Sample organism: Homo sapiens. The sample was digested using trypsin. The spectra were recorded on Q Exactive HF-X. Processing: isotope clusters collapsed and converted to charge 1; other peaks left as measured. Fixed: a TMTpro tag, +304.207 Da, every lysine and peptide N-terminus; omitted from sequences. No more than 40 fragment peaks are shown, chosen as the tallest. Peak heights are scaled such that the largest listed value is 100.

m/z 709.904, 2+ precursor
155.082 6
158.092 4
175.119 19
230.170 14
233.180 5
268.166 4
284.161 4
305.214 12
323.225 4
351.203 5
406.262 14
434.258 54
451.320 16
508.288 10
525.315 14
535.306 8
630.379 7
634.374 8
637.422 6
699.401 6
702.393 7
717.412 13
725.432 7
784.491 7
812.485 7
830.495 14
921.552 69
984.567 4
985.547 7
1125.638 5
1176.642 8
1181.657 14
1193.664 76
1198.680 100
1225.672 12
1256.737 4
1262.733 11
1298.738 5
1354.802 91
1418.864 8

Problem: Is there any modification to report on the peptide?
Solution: Yes. What should be reported: oxidation on M9.

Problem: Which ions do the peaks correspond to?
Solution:
* 175.119 = y1 +R
* 702.393 = y6
* 985.547 = y9 +PVS
* 434.258 = b1 +E
* 630.379 = b3 +PV
* 717.412 = b4 +S
* 830.495 = b5 +L
* 984.567 = b7 +PG
* 158.092 = y1-17
* 525.315 = y5-64
* 725.432 = y7-64
* 921.552 = y9-64
* 699.401 = b4-18
* 812.485 = b5-18
* 406.262 = a1
* 268.166 = internal LPG
* 284.161 = internal PVS
* 305.214 = tag ion

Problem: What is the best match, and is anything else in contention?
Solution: EPVSLPGIM[Oxidation]R [very strong, 99%]

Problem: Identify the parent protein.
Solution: LIM domain only protein 7 (LMO7, Q8WWI1), residues 1497 to 1506.

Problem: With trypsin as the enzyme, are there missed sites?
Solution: There are none.

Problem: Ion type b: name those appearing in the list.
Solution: b1, b3, b4, b5 and b7.

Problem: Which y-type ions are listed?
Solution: y1, y6 and y9.